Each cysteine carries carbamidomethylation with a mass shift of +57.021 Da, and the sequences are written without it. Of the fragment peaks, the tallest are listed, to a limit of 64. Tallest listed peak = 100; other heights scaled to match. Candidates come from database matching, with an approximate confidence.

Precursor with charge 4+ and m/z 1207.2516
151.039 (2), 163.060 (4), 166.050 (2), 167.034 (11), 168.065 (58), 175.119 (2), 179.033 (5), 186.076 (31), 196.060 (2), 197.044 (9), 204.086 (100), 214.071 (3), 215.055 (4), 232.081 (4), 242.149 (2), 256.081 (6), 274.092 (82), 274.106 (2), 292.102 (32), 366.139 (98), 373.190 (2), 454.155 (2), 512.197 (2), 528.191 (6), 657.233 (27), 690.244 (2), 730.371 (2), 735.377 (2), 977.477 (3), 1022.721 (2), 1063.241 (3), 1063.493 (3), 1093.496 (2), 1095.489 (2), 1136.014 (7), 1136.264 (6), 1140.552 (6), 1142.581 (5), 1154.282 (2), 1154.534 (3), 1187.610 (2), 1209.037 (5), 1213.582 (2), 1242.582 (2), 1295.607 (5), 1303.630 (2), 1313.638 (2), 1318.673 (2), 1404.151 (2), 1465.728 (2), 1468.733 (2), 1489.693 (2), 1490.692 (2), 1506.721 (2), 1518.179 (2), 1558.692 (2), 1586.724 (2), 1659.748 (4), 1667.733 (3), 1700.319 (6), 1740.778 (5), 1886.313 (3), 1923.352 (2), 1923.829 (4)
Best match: IQMLSFAGEPLPQN(+2748.97)SSMAR (90%)
Modified residues: an N-glycan of composition HexNAc5Hex8Fuc1NeuAc1 on N14 | Formula: C194H317N31O105S2 | Theoretical neutral mass: 4824.9860 Da | Error: -1.8 ppm | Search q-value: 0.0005 | Measured neutral mass: 4824.977 Da | Residues whose order the peaks leave open: I1-Q2, L4-E9, P10-L11, P12-A18
Peak assignments: 168.07 HexNAc-2H2O, 175.12 y1, 186.08 HexNAc-H2O, 204.09 HexNAc, 242.15 b2, 274.09 NeuAc-H2O, 292.10 NeuAc, 366.14 HexHexNAc, 373.19 b3, 512.20 HexHexNAcFuc, 528.19 Hex2HexNAc, 657.23 HexHexNAcNeuAc, 977.48 b9, 1140.55 Y1++, 1187.61 b11, 1213.58 Y1+Fuc++, 1404.15 Y4++

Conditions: The peptides come from proteins digested with trypsin. Fragmentation used: HCD.